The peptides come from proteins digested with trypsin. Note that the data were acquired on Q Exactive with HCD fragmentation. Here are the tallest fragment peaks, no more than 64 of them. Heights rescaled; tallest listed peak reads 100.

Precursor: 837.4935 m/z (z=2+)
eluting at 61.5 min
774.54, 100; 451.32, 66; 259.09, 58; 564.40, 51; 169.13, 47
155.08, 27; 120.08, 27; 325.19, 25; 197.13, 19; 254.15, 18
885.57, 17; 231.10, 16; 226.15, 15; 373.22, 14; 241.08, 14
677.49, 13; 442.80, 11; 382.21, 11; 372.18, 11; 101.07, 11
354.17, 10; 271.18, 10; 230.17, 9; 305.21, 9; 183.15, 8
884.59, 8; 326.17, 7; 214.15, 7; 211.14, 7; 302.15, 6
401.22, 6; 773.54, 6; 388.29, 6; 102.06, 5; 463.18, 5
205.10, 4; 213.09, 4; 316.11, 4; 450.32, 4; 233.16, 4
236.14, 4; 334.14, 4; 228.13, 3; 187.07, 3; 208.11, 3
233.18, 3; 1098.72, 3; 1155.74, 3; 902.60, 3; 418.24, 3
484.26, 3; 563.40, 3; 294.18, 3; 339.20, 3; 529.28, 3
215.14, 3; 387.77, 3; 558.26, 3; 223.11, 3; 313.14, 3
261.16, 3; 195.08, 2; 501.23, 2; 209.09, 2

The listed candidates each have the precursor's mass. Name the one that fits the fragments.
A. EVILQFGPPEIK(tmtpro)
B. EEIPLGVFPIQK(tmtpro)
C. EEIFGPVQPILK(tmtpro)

Choice C (EEIFGPVQPILK(tmtpro)). Match counts for b and y ions: 2 for A, 3 for B and 9 for C.

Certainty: 99%
Fragment assignments:
m/z 774.54: y4
m/z 451.32: y1
m/z 259.09: b2
m/z 564.40: y2
m/z 169.13: internal PV-CO
m/z 155.08: internal GP
m/z 120.08: imm(F)
m/z 325.19: internal PVQ
m/z 197.13: internal PV
m/z 254.15: internal GPV
m/z 885.57: y5-NH3
m/z 231.10: a2
m/z 241.08: b2-H2O
m/z 677.49: y3
m/z 382.21: internal GPVQ
m/z 372.18: b3
m/z 101.07: imm(Q)
m/z 354.17: b3-H2O
m/z 305.21: whole tag
m/z 183.15: internal PI-CO
m/z 211.14: internal PI
m/z 302.15: internal FGP
m/z 401.22: internal FGPV
m/z 102.06: a1
m/z 205.10: internal FG
m/z 233.16: internal IF-CO
m/z 228.13: internal VQ
m/z 1098.72: y7
m/z 1155.74: y8
m/z 902.60: y5
m/z 339.20: internal QPI
m/z 558.26: b5-H2O
m/z 261.16: internal IF
m/z 501.23: b4-H2O